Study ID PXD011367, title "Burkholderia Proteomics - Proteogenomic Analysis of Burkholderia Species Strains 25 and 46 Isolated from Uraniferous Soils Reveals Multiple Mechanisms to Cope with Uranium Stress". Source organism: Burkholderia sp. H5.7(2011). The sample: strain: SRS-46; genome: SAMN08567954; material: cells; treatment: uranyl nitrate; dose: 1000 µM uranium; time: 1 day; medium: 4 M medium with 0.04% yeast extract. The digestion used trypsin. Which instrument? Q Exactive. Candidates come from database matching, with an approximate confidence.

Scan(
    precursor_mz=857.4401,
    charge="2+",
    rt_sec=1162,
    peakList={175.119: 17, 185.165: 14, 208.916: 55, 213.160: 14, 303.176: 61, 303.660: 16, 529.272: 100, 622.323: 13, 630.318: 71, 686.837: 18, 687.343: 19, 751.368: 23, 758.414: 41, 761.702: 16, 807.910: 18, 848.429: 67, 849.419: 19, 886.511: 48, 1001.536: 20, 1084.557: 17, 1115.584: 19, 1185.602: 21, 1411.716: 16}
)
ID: VLEEQNDKKTPEQR
Estimated probability: 0.99
PTMs: none | Theoretical neutral mass: 1712.8693 Da | Precursor mass error: -2.1 ppm | Explained intensity: 85%
Assigned peaks: 175.119 [y1 +R]; 303.176 [y2 +Q]; 529.272 [y4 +PE]; 630.318 [y5 +T]; 758.414 [y6 +K]; 886.511 [y7 +K]; 1001.536 [y8 +D]; 1115.584 [y9 +N]; 622.323 [y10 2+ +Q]; 686.837 [y11 2+ +E]; 751.368 [y12 2+ +E]; 807.910 [y13 2+ +L]; 213.160 [b2 +VL]; 1084.557 [b9]; 1185.602 [b10 +T]; 1411.716 [b12 +PE]; 185.165 [a2]; 848.429 [prec-H2O 2+]; 687.343 [y11 2+ M+1]